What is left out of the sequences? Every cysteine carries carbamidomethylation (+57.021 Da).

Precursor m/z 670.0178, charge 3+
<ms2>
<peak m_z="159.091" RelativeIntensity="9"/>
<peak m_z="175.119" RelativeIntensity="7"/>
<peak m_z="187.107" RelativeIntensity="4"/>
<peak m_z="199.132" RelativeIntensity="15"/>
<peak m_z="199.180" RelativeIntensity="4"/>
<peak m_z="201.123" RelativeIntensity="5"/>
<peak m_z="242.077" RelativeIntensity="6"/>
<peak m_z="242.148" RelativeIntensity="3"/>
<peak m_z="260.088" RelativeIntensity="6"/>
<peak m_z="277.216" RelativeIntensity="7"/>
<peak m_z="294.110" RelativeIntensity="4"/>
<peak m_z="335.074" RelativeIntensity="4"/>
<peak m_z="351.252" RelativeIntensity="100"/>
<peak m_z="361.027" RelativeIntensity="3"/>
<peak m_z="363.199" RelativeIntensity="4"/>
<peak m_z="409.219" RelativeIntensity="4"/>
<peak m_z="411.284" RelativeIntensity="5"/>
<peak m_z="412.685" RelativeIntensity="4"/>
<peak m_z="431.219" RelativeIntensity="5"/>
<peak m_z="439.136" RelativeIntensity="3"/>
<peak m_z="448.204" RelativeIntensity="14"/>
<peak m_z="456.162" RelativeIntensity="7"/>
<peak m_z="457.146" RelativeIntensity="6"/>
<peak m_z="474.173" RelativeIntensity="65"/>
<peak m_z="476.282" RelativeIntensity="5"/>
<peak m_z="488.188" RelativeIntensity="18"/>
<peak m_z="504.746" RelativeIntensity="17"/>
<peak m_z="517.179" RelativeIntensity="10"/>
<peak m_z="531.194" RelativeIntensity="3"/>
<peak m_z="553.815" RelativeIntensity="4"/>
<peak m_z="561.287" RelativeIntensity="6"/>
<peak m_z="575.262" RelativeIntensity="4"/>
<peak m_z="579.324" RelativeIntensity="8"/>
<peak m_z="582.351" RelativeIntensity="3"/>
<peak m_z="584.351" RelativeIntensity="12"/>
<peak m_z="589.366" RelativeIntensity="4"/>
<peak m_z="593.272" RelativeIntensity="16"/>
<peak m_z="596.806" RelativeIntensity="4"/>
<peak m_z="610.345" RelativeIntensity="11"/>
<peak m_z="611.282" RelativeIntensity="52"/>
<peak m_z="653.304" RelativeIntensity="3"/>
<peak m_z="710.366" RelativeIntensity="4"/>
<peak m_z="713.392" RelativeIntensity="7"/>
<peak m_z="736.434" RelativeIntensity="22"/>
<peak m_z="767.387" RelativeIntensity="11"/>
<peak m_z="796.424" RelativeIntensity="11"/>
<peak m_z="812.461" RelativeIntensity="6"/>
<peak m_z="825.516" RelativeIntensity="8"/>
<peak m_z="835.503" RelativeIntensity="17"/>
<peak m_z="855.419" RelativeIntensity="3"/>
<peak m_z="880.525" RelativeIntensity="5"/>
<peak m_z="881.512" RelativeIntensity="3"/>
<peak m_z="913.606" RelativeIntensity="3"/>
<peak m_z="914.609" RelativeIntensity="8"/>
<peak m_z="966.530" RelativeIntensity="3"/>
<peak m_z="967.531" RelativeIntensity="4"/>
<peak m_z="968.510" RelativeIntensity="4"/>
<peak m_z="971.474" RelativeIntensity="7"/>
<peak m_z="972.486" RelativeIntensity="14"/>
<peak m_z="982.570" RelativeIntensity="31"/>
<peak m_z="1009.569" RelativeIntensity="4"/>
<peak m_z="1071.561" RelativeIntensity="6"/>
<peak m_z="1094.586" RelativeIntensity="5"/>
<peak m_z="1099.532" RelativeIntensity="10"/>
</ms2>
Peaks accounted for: y1 +R = 175.119, y3 +AY = 409.219, y5 +GI = 579.324, y6 +M = 710.366, y7 +G = 767.387, y9 +GF = 971.474, y11 +GA = 1099.532, b5 = 610.345, b6 +W = 796.424, b8 +LG = 966.530, b10 +AG = 1094.586, a5 = 582.351, W immonium = 159.091, b8 M+1 = 967.531
Assignment: RAWPVWLGAGFGMGIAYR
Match probability: 0.90
Formula: C96H138N26O20S
Calculated monoisotopic mass: 2007.0301 Da
Explained intensity: 14%
Bonds covered: 11 of 17
Measured neutral mass: 2007.032 Da
Looks chimeric with: NALKLLTAIVCVEPQLAR, charge 3, m/z 670.39; its peaks: y5 = 584.351, y6 = 713.392, y7 = 812.461, b8 = 825.516, y8 = 972.486, y9 = 1071.561

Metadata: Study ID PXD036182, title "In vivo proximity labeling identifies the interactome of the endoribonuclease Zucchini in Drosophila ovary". The sample was taken from Drosophila melanogaster. Recorded for this sample: material: ovary; genotype: transgenic Zucchini-TurboID; treatment: bait: Zucchini-TurboID; extract: streptavidin-enriched biotinylated peptides. Peptides were produced with trypsin as the protease. Instrument: Orbitrap Eclipse, HCD.